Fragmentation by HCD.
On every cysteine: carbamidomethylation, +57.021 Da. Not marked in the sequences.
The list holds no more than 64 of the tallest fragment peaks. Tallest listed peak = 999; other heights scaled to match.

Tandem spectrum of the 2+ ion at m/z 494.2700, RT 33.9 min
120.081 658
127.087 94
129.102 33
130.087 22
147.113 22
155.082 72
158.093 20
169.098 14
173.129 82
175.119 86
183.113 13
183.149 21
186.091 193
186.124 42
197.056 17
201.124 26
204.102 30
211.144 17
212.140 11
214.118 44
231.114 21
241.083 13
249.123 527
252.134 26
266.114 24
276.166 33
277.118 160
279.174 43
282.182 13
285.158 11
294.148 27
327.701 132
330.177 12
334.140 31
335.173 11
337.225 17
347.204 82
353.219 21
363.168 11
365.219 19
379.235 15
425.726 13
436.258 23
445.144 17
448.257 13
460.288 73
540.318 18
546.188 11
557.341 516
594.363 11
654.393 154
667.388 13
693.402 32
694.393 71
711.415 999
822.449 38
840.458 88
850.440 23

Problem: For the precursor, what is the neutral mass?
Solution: Taking the proton mass 1.00728 off the m/z and then multiplying by 2 gives 986.525 Da.

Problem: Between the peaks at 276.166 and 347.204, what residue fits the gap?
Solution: The two peaks differ by 71.038; this matches alanine (A), residue mass 71.037.

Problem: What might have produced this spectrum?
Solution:
- FEGPPLATR (0.90)

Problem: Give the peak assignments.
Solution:
120.081	immonium F
127.087	GP-CO internal
155.082	GP internal
158.093	y1-NH3
175.119	y1
183.149	PL-CO internal
211.144	PL internal
249.123	a2
252.134	GPP internal
276.166	y2
277.118	b2
279.174	y5²⁺
282.182	PLA internal
327.701	y6²⁺
330.177	y3-NH3
334.140	b3
347.204	y3
365.219	GPPL internal
379.235	PPLA internal
460.288	y4
540.318	y5-NH3
557.341	y5
654.393	y6
693.402	y7-H2O
694.393	y7-NH3
711.415	y7
822.449	y8-H2O
840.458	y8

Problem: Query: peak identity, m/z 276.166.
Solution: The ion y2 gives the peak at m/z 276.166; it corresponds to the last 2 residues (TR), charge 1+.

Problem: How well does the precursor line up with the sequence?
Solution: With a calculated m/z of 494.2665, the error comes to +7.0 ppm.